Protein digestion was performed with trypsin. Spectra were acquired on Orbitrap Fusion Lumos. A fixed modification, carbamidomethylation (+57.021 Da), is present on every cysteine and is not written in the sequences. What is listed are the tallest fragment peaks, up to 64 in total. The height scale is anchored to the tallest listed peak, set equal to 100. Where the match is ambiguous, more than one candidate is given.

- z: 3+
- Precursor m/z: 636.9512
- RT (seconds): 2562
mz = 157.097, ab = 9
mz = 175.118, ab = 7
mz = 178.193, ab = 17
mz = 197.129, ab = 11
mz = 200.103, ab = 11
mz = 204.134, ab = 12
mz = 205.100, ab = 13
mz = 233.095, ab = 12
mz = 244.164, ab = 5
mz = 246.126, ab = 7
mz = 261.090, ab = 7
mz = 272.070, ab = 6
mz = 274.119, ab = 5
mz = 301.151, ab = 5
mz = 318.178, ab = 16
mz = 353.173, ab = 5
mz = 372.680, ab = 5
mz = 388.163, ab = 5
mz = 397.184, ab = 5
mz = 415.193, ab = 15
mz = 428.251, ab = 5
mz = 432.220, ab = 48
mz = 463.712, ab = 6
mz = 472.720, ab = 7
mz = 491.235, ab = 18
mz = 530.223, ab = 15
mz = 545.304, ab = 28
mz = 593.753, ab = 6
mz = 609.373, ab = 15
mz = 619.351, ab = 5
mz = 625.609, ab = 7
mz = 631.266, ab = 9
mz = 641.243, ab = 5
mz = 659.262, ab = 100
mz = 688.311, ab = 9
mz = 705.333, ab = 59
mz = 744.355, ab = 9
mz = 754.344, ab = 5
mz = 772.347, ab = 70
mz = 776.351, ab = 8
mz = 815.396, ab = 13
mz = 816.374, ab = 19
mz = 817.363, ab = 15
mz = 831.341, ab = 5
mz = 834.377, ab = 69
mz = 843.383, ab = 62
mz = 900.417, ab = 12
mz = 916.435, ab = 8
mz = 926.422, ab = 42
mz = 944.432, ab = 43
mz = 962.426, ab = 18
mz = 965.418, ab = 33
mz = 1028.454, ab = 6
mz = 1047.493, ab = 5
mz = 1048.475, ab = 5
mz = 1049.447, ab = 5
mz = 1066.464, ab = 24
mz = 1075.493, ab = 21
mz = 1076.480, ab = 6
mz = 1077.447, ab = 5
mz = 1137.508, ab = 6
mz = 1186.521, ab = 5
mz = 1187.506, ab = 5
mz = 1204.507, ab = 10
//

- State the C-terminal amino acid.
  The residue is lysine (K).

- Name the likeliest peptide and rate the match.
  1. EREDEIATMECINNGK	confident, 99%

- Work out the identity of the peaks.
  * 204.134 = y2
* 318.178 = y3
* 432.220 = y4
* 545.304 = y5
* 705.333 = y6
* 353.173 = y6 2+
* 834.377 = y7
* 965.418 = y8
* 1066.464 = y9
* 1137.508 = y10
* 415.193 = b3
* 530.223 = b4
* 659.262 = b5
* 772.347 = b6
* 843.383 = b7
* 944.432 = b8
* 472.720 = b8 2+
* 1204.507 = b10
* 301.151 = y3-NH3
* 688.311 = y6-NH3
* 816.374 = y7-H2O
* 1049.447 = y9-NH3
* 397.184 = b3-H2O
* 926.422 = b8-H2O
* 463.712 = b8-H2O 2+
* 593.753 = b10-H2O 2+
* 631.266 = a5
* 744.355 = a6
* 916.435 = a8
* 205.100 = int TM-CO
* 233.095 = int TM
* 261.090 = int ME
* 388.163 = int CIN